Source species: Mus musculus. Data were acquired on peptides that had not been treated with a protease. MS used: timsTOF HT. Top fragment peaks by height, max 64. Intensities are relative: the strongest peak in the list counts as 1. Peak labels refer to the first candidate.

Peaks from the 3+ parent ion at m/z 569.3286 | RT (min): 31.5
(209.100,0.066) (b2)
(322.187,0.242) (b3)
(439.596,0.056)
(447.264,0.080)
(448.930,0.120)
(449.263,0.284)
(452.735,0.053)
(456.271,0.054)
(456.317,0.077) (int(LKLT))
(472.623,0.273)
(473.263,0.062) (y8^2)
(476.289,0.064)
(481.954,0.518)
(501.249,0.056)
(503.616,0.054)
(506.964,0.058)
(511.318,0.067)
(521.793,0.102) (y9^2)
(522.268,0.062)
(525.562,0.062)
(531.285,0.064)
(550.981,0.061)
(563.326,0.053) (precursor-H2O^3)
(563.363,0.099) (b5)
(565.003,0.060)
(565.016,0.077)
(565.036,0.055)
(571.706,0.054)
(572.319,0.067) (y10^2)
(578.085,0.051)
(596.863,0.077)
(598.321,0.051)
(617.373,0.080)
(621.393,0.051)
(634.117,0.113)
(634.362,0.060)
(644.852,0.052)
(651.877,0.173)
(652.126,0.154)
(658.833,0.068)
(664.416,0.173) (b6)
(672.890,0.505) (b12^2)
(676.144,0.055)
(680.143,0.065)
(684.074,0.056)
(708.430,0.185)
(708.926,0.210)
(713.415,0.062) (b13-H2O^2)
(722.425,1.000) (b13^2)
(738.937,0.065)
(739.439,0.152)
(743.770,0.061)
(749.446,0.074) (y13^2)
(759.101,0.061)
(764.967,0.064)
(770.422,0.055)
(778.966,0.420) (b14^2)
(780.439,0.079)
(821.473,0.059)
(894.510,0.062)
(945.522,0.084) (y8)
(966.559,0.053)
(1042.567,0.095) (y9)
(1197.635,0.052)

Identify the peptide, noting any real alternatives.
AHLKLTPGELRQVLM
Probability: 99%

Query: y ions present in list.
y8, y9, y10 and y13.

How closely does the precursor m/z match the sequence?
Theory gives m/z 569.3309; the error is then -4.1 ppm.

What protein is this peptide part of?
Delphilin (Grid2ip, Q0QWG9), residues 900 to 914.